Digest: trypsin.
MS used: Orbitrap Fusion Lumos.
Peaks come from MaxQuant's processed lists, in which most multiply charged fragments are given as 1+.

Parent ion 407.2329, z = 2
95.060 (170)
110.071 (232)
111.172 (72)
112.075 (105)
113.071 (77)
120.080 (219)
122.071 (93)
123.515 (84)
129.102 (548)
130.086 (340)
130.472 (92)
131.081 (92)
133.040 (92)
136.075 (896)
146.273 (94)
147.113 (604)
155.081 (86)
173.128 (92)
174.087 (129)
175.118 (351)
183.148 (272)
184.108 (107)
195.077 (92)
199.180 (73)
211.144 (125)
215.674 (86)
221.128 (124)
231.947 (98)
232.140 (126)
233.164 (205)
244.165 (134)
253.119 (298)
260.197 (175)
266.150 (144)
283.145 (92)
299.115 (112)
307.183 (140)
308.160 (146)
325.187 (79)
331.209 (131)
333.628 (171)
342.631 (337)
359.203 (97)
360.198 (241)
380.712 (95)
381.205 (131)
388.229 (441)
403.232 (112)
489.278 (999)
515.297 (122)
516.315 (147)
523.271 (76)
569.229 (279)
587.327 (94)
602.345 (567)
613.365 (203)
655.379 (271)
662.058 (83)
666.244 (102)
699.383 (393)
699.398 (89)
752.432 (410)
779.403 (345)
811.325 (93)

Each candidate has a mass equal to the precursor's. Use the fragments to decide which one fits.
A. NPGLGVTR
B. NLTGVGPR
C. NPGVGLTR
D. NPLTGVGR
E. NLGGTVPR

Choice D (NPLTGVGR).

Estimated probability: 98%
Ion assignments: 175.118 y1; 184.108 a2; 195.077 b2-NH3; 232.140 y2; 308.160 b3-NH3; 325.187 b3; 331.209 y3; 388.229 y4; 489.278 y5